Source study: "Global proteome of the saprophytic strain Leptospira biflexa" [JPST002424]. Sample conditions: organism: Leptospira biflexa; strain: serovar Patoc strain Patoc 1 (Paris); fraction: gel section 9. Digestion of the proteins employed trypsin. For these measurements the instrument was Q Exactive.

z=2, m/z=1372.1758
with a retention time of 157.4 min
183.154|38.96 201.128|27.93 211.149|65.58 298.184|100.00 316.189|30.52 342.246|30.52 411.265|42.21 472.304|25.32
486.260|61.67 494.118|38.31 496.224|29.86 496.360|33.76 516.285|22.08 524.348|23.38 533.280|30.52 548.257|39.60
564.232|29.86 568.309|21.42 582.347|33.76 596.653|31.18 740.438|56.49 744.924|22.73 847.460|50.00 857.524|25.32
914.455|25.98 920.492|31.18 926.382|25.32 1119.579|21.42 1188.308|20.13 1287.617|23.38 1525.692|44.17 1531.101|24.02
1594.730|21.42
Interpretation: SLPILSFVM(ox)DVDDFTEAISELEEK
Estimated confidence: probable, 90%
Mods: oxidation on M9
Molecular formula: C122H191N25O44S
Observed mass: 2742.337 Da
Residues the ladder does not order: S1-L2, S6-V8, M9-D10, D12-A17, I18-K24
Assigned peaks:
b3 298.184
b7-H2O 740.438
y7 847.460
y13 1525.692
b4 411.265
a5 496.360
b2 201.128
b8 857.524
b5 524.348
b10 1119.579